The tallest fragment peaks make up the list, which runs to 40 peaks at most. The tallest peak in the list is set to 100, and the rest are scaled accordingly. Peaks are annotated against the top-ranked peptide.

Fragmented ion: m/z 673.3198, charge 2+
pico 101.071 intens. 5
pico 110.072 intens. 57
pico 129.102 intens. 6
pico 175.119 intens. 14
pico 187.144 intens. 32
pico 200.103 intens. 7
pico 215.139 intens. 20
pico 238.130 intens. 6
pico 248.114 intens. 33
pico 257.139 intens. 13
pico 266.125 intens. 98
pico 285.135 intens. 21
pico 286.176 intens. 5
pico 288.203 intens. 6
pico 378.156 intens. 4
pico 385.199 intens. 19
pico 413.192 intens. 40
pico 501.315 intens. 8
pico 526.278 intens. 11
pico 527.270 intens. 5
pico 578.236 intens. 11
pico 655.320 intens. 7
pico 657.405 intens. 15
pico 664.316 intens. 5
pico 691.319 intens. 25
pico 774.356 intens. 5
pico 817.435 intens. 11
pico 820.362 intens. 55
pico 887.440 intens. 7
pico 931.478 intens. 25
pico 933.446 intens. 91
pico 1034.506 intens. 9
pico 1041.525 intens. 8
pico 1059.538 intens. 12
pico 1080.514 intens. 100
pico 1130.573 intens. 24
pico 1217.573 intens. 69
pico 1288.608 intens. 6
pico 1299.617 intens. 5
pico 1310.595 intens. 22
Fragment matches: 101.071: a2, 110.072: imm. H, 175.119: y1, 238.130: a3, 248.114: b3-H2O, 257.139: internal-HF-CO, 266.125: b3, 285.135: internal-HF, 385.199: a4, 413.192: b4, 526.278: b5, 578.236: y4, 655.320: b6, 664.316: precursor-H2O^2+, 691.319: y5, 820.362: y6, 933.446: y7, 1080.514: y8, 1217.573: y9, 1288.608: y10
Interpretation: GAHFIELC[Carbamidomethyl]S[Formyl]QR (highly likely)
Modifications: carbamidomethylation on C8 and formylation on S9
Error: +0.4 ppm
Bond coverage: 8 of 10
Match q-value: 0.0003
Measured neutral mass: 1344.625 Da
Order not shown by the fragments: C8-Q10

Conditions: The sample was obtained from Arabidopsis thaliana. Proteolysis: trypsin. The instrument was Q Exactive HF. Charge deconvolution was applied to those fragments whose charge was readable.